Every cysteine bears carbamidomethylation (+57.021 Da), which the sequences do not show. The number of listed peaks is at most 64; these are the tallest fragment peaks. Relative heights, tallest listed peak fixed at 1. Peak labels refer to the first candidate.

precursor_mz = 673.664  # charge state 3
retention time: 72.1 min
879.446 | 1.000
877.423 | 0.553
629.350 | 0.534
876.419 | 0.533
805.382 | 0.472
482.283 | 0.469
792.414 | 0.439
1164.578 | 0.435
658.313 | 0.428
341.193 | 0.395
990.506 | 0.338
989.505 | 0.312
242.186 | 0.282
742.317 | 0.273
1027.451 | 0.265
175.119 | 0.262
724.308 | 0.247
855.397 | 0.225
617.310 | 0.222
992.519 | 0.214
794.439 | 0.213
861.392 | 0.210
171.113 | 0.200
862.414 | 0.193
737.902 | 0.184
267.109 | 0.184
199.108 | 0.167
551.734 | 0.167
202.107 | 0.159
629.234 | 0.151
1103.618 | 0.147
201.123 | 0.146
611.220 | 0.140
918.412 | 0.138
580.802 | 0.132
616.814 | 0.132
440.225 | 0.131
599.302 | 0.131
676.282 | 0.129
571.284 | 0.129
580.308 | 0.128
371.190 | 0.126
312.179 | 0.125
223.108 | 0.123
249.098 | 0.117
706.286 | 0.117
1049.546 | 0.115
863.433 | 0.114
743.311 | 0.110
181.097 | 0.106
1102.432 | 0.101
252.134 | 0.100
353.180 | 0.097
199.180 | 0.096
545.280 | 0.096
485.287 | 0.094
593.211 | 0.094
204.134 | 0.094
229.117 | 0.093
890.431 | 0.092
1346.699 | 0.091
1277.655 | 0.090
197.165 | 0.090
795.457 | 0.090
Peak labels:
171.113 int GI
175.119 y1
201.123 int SI
229.117 int LN(deam)
249.098 b2-H2O
267.109 b2
312.179 y2
440.225 y7(2+)
482.283 y4
611.220 b6-H2O
629.234 b6
629.350 y5
724.308 b7-H2O
742.317 b7
792.414 y6
855.397 b8
862.414 y7-NH3
879.446 y7
1027.451 b10
1049.546 y9
1164.578 y10
1277.655 y11
First choice: EHAM(ox)GSILN(deam)GISYFGLHR (confident)
Mods: oxidation on M4 and deamidation on N9; Elemental formula: C89H135N25O27S; Matched intensity: 43%; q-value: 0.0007; Residues the ladder does not order: E1-H2, A3-S6, G15-L16

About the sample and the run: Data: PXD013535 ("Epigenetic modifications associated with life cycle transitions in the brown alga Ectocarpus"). The sample was sourced from Ectocarpus siliculosus. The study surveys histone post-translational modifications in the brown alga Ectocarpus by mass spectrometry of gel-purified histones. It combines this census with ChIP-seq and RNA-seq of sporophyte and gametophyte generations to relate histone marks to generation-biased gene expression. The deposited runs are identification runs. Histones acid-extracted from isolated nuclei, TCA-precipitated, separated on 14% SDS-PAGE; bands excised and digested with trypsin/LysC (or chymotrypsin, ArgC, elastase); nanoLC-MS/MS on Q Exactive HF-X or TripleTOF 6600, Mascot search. Conditions of this sample: strain: Ec32; material: histones from isolated nuclei; extract: acid-extracted histones, SDS-PAGE gel band, protease digest. Proteolytic enzyme: trypsin. Setup: Q Exactive HF-X, HCD.